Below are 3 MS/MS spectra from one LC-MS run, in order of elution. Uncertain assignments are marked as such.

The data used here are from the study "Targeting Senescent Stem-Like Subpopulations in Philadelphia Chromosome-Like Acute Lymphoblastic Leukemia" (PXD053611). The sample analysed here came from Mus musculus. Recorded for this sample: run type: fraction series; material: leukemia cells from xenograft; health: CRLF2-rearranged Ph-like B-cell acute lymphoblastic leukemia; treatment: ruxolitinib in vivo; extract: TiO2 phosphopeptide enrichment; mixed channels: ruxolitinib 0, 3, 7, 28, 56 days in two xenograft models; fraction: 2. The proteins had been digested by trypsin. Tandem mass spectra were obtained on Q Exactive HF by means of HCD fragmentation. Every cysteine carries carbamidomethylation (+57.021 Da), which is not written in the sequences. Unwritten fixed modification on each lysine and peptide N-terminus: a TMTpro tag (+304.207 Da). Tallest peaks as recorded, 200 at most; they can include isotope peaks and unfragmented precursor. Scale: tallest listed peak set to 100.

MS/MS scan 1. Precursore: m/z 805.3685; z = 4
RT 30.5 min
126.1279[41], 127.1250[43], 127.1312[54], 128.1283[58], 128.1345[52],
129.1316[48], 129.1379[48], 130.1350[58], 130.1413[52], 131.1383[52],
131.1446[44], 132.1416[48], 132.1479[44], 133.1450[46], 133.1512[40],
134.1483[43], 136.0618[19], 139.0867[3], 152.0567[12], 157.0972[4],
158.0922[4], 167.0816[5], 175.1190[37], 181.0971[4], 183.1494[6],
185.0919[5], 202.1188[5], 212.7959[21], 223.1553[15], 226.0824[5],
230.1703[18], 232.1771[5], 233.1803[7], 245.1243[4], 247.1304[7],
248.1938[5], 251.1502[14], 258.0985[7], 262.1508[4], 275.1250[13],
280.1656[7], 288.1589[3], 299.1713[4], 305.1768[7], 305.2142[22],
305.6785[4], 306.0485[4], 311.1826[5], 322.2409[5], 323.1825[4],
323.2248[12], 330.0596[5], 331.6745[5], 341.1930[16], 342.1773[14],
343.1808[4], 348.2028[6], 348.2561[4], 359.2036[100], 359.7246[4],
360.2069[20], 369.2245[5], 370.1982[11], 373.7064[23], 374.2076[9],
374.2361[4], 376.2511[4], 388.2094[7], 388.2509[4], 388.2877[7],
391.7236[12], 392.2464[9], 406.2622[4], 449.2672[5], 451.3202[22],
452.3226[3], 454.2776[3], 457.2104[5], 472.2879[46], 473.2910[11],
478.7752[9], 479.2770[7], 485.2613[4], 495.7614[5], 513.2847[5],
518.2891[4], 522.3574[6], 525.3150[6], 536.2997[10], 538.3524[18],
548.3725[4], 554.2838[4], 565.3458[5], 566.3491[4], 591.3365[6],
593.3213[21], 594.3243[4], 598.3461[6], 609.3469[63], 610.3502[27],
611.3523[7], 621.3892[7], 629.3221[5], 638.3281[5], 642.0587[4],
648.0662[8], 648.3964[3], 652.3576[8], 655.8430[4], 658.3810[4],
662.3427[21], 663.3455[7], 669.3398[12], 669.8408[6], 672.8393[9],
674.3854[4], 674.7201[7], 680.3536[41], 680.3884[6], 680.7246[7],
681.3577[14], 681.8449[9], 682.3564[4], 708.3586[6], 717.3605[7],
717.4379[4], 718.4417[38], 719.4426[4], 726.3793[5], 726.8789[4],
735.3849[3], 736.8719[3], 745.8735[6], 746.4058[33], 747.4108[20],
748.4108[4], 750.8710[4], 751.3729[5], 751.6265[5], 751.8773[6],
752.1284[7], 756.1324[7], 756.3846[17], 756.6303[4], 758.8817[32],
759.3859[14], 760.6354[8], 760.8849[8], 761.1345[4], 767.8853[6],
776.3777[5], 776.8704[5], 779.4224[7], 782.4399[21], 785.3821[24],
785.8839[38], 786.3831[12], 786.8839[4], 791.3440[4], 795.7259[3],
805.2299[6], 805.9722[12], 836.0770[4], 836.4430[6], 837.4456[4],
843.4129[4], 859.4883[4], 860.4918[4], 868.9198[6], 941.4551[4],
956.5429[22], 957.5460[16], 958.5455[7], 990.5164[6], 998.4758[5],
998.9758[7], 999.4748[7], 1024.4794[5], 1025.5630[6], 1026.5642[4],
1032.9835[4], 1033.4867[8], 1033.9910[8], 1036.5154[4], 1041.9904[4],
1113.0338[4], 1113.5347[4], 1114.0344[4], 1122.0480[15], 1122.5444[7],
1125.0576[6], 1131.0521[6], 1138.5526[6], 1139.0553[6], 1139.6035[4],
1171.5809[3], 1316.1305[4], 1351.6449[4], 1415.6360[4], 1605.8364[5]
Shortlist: {"SGSGSVGNGSSRYS(ph)PSQNS(ph)PIHHIPSR picked at isotope +2": "90%"}
Neutral mass: 3217.445 Da (M+2 peak) | Residues whose order the peaks leave open: N8-R12, S14-S19
Matched peaks: 359.2036 y3, 609.3469 y5, 130.1350 reporter, 128.1283 reporter, 127.1312 reporter, 131.1383 reporter, 128.1345 reporter, 130.1413 reporter, 129.1379 reporter, 132.1416 reporter, 129.1316 reporter, 133.1450 reporter, 472.2879 y4, 131.1446 reporter, 132.1479 reporter, 134.1483 reporter, 127.1250 reporter, 680.3536 b5, 126.1279 reporter, 133.1512 reporter, 785.8839 b14-H3PO4++ iso1, 175.1190 y1, 746.4058 y6, 610.3502 y5 iso1, 785.3821 b14-H3PO4++, 373.7064 y6++, 305.2142 cleaved tag, 956.5429 y8, 662.3427 b5-H2O, 593.3213 b4, 747.4108 y6 iso1, 360.2069 y3 iso1, 957.5460 y8 iso1, 341.1930 y3-H2O, 223.1553 internal IH-CO, 251.1502 internal IH, 681.3577 b5 iso1, 342.1773 y3-NH3, 275.1250 internal HH, 786.3831 b14-H3PO4++ iso2, 669.3398 b12++, 473.2910 y4 iso1, 536.2997 b3, 478.7752 y8++, 392.2464 b1, 374.2076 y6++ iso1, 652.3576 a5, 388.2094 internal IHH, 779.4224 b6, 998.9758 b18-H3PO4++ iso1, 305.1768 y5++, 663.3455 b5-H2O iso1, 999.4748 b18-H3PO4++ iso2, 247.1304 internal HH-CO, 611.3523 y5 iso2, 479.2770 y8++ iso1, 958.5455 y8 iso2, 669.8408 b12++ iso1, 1025.5630 y9-H3PO4, 836.4430 b7, 751.8773 b13++ iso2, 348.2028 internal PIH, 598.3461 internal PIHHI, 591.3365 y5-H2O, 167.0816 internal PS-H2O, 449.2672 b2, 998.4758 b18-H3PO4++, 751.3729 b13++ iso1, 185.0919 internal PS, 513.2847 y9-H3PO4++, 726.3793 y13-H3PO4++, 594.3243 b4 iso1, 859.4883 y7, 860.4918 y7 iso1, 305.6785 y5++ iso1, 837.4456 b7 iso1, 750.8710 b13++, 1026.5642 y9-H3PO4 iso1, 682.3564 b5 iso2, 941.4551 b17-H3PO4++, 726.8789 y13-H3PO4++ iso1, 786.8839 b14-H3PO4++ iso3, 158.0922 y1-NH3, 485.2613 internal PIHH, 157.0972 internal VG, 262.1508 y2, 343.1808 y3-NH3 iso1, 748.4108 y6 iso2, 1139.6035 y10-H3PO4, 518.2891 b3-H2O, 245.1243 y2-NH3, 454.2776 y4-H2O

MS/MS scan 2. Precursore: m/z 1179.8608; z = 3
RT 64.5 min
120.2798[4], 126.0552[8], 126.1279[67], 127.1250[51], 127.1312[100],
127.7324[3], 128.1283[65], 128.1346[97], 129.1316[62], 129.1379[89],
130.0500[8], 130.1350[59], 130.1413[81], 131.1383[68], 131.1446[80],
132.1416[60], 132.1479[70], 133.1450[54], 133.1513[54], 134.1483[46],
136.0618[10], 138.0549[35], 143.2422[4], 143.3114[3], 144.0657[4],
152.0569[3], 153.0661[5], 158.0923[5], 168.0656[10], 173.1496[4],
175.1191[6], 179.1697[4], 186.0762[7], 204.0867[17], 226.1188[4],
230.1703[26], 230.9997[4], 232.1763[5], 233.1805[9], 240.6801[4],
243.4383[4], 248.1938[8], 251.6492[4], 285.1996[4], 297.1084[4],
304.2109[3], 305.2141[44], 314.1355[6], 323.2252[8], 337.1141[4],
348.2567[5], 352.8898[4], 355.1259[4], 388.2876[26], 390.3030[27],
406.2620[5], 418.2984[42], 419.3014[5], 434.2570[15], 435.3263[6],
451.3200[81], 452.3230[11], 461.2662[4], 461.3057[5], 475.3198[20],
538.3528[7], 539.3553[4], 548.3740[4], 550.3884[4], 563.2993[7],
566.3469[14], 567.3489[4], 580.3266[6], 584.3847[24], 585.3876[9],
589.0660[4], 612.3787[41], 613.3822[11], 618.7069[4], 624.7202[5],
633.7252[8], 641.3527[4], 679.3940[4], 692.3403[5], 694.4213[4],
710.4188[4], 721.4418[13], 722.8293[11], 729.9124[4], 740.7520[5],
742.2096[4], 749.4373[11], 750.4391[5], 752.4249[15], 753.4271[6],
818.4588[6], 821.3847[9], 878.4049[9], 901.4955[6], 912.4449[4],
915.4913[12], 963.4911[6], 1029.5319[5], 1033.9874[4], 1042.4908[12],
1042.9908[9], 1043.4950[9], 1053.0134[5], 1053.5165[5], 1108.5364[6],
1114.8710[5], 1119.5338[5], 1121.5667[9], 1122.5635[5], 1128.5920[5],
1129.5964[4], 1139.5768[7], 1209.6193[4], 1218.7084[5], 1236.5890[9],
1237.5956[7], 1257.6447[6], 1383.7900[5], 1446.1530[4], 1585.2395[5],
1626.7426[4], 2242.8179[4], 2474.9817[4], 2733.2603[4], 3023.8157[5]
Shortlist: {"IGHHS(ph)TSDDS(ph)SAYRSVDEVNYWDK picked at isotope +1": "15%", "IGHHS(ph)TSDDSSAYRS(ph)VDEVNYWDK picked at isotope +1": "15%", "IGHHS(ph)TSDDSS(ph)AYRSVDEVNYWDK picked at isotope +1": "15%", "IGHHSTS(ph)DDS(ph)SAYRSVDEVNYWDK picked at isotope +1": "10%"}
Neutral mass: 3536.561 Da (M+1 peak)
Matched peaks for the leading candidate: 127.1312 reporter, 128.1346 reporter, 129.1379 reporter, 130.1413 reporter, 451.3200 y1, 131.1446 reporter, 132.1479 reporter, 131.1383 reporter, 126.1279 reporter, 128.1283 reporter, 129.1316 reporter, 132.1416 reporter, 130.1350 reporter, 133.1450 reporter, 133.1513 reporter, 127.1250 reporter, 134.1483 reporter, 305.2141 cleaved tag, 418.2984 b1, 612.3787 b3, 390.3030 a1, 584.3847 a3, 475.3198 b2, 752.4249 y3, 566.3469 y2, 721.4418 a4, 915.4913 y4, 749.4373 b4, 452.3230 y1 iso1, 613.3822 b3 iso1, 585.3876 a3 iso1, 1121.5667 b8-H3PO4, 1236.5890 b9-H3PO4, 1237.5956 b9-H3PO4 iso1, 753.4271 y3 iso1, 1257.6447 y7, 818.4588 b5-H3PO4, 750.4391 b4 iso1, 419.3014 b1 iso1, 1122.5635 b8-H3PO4 iso1, 1053.5165 y15-H3PO4++ iso1, 1029.5319 y5, 1053.0134 y15-H3PO4++, 1128.5920 y6, 567.3489 y2 iso1, 1129.5964 y6 iso1

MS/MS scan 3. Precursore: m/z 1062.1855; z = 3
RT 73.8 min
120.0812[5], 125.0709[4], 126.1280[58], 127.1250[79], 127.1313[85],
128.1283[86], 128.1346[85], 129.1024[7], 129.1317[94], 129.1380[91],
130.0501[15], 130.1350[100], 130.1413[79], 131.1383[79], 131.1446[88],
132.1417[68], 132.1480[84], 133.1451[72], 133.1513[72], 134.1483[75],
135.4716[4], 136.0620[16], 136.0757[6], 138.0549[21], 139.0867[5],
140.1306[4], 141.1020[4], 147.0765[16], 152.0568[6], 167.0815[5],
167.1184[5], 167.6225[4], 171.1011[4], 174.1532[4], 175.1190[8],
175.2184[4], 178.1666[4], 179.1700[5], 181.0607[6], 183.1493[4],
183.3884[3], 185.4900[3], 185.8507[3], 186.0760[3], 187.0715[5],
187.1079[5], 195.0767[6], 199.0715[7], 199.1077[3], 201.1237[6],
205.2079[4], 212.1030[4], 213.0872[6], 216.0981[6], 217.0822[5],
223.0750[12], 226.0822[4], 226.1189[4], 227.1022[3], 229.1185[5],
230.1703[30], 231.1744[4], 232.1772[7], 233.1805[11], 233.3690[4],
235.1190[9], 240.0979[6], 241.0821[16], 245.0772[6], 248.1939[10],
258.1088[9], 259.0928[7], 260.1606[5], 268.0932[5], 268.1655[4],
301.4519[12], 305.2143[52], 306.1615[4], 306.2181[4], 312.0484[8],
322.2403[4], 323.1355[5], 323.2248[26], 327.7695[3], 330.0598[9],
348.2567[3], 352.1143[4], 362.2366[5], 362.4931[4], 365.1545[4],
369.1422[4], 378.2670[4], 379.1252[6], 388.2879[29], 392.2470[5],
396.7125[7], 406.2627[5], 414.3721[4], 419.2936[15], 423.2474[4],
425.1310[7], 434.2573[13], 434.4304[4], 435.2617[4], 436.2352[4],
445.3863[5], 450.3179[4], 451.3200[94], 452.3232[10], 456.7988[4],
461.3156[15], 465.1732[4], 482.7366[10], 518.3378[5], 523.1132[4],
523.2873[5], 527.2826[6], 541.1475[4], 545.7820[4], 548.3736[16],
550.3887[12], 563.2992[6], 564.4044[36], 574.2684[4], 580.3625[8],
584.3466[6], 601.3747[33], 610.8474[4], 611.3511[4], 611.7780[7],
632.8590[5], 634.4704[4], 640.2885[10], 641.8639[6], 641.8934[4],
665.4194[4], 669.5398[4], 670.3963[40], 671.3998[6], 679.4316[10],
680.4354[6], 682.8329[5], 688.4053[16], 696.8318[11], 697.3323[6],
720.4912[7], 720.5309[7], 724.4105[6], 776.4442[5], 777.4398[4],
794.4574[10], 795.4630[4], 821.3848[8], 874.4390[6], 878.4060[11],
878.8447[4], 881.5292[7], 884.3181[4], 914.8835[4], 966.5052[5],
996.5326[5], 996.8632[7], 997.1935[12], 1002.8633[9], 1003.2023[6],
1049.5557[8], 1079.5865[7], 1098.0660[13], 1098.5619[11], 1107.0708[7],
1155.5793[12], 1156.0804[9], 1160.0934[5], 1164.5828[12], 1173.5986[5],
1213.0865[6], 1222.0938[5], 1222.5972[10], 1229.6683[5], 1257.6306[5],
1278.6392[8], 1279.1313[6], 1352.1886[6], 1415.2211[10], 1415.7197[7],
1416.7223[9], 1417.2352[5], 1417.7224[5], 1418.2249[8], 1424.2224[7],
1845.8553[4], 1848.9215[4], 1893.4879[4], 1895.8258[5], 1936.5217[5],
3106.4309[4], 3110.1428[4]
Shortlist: {"RGTSPRPPEGGLGY(ph)S(ph)QLGDDDLK picked at isotope +1": "45%", "RGTS(ph)PRPPEGGLGYS(ph)QLGDDDLK picked at isotope +1": "30%", "RGTS(ph)PRPPEGGLGY(ph)SQLGDDDLK picked at isotope +1": "5%", "RGT(ph)SPRPPEGGLGYS(ph)QLGDDDLK picked at isotope +1": "5%"}
Neutral mass: 3183.535 Da (M+1 peak)
Matched peaks for the leading candidate: 130.1350 reporter, 129.1317 reporter, 451.3200 y1, 129.1380 reporter, 131.1446 reporter, 128.1283 reporter, 128.1346 reporter, 127.1313 reporter, 132.1480 reporter, 131.1383 reporter, 127.1250 reporter, 130.1413 reporter, 134.1483 reporter, 133.1513 reporter, 133.1451 reporter, 132.1417 reporter, 126.1280 reporter, 305.2143 cleaved tag, 564.4044 y2, 601.3747 b3-H2O, 688.4053 b4-H2O, 461.3156 b1, 452.3232 y1 iso1, 794.4574 y4, 679.4316 y3, 1079.5865 y7, 680.4354 y3 iso1, 641.8639 b9++, 136.0757 immonium Y, 776.4442 y4-H2O, 518.3378 b2, 632.8590 b9-H2O++, 966.5052 y6, 306.2181 cleaved tag iso1, 795.4630 y4 iso1